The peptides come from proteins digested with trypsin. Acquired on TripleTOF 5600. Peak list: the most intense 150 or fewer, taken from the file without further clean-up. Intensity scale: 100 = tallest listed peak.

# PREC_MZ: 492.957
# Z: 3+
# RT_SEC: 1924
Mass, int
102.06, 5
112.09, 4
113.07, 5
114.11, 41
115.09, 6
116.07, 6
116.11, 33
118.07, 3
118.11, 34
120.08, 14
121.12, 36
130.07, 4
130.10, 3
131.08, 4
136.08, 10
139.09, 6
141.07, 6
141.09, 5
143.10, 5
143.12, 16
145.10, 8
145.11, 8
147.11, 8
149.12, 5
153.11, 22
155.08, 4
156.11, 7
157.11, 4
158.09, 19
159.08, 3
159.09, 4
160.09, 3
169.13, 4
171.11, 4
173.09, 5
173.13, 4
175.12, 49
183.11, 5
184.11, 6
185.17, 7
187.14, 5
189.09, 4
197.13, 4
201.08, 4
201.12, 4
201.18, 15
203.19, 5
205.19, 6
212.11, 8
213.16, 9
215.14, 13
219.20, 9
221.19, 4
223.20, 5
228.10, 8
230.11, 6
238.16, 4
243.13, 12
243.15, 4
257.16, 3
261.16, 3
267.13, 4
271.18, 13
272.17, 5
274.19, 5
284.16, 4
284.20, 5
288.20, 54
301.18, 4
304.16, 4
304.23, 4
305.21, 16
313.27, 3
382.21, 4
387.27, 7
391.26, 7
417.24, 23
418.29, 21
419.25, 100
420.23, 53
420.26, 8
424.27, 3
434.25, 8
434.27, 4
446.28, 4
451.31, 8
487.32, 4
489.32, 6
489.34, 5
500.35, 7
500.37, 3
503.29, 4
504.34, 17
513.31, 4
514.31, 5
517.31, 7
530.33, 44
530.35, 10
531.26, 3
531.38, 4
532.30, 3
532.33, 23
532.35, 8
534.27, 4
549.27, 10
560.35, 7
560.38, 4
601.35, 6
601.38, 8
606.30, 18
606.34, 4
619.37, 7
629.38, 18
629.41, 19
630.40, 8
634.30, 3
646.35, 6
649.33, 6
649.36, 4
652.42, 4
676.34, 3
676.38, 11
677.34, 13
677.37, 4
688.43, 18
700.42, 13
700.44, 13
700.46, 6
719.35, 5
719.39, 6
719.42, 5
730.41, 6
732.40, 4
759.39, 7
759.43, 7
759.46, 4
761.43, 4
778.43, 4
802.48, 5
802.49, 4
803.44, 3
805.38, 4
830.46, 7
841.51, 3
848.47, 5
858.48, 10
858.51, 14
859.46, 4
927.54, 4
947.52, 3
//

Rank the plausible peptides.
(+304.21)-NLSGTAVLELR
Confidence: 99%

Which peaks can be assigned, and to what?
102.06,Imm-E
114.11,reporter ion
116.11,reporter ion
118.11,reporter ion
121.12,reporter ion
157.11,y1-H2O
158.09,y1-NH3
159.09,y1-NH3 M+1
175.12,y1
230.11,internal-GTA
271.18,y2-NH3
284.20,internal-AVL
288.20,y2
305.21,tag ion
391.26,a1
417.24,y3
419.25,b1
504.34,a2
513.31,y4-NH3
530.33,y4
532.33,b2
601.35,b3-H2O
619.37,b3
629.41,y5
676.38,b4
700.44,y6
759.43,b5-H2O
830.46,b6-H2O
848.47,b6
858.51,y8
927.54,y9-H2O

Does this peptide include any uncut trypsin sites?
The peptide contains none.

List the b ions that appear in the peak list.
b1, b2, b3, b4 and b6.